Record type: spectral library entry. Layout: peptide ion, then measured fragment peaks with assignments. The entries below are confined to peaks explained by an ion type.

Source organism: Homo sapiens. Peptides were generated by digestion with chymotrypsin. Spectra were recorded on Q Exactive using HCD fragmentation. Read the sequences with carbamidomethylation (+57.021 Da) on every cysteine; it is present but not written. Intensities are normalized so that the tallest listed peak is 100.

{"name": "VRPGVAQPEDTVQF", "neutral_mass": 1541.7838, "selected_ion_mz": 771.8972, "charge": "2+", "ions": [[708.415, 100, "b_7"], [1249.654, 86, "b_12"], [276.134, 72, "y_2-H2O"], [277.118, 63, "y_2-NH3"], [1221.657, 50, "a_12"], [294.145, 40, "y_2"], [1150.586, 39, "b_11"], [575.796, 38, "b_11++"], [256.176, 31, "b_2"], [1049.536, 30, "b_10"], [239.150, 29, "b_2-NH3"], [566.791, 28, "b_11-H2O++"], [1132.573, 23, "b_11-H2O"], [120.081, 19, "imm. F"], [342.130, 18, "int. PED"], [166.086, 17, "y_1"], [228.134, 16, "int. VQ"], [934.511, 16, "b_9"], [443.178, 14, "int. PEDT"], [616.326, 14, "b_12-H2O++"], [580.356, 12, "b_6"], [835.384, 12, "y_7"], [670.304, 12, "int. PEDTVQ"], [201.123, 10, "int. TV"], [227.102, 9, "int. PE"], [509.318, 9, "b_5"], [625.335, 9, "b_12++"], [689.361, 8, "b_13++"], [1287.617, 7, "y_12"], [542.246, 6, "int. PEDTV"], [453.248, 6, "int. PGVAQ"], [217.081, 6, "int. DT"], [1377.713, 6, "b_13"], [173.128, 6, "int. TV-CO"], [818.361, 5, "y_7-NH3"], [1231.648, 5, "b_12-H2O"], [199.107, 4, "int. PE-CO"], [354.711, 4, "b_7++"]]}
Match confidence: 0.99